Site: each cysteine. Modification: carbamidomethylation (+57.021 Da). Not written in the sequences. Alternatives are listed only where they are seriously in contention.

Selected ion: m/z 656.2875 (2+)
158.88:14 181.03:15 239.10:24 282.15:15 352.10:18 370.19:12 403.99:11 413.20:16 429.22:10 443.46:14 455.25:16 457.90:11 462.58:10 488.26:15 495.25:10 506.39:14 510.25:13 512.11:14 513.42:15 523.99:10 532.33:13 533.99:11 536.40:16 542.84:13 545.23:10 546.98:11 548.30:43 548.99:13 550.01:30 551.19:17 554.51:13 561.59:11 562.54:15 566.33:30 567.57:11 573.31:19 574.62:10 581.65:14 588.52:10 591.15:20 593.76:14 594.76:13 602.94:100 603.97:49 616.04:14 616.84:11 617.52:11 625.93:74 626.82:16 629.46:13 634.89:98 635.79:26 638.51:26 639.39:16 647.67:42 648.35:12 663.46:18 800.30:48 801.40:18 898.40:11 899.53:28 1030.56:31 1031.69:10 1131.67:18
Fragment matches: {"b1": 181.03, "b2": 282.15, "b3": 413.20, "y4": 548.30, "y9^2+": 566.33, "prec-H2O^2+": 647.67, "y5": 663.46, "y6": 800.30, "y6 13C": 801.40, "y7": 899.53, "y8": 1030.56, "y8 13C": 1031.69, "y9": 1131.67}
Peptide candidates:
1) [Carbamyl]-HTMVHDQMNR [likely, 75%]
2) none of these [long shot, 25%]

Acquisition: Sample source (organism): Methylorubrum extorquens PA1. The sample: strain: PA1; material: bacterial cells. The sample was digested using trypsin. Spectra from Orbitrap Fusion, fragmentation method HCD. Fragment tolerance: 0.5 m/z.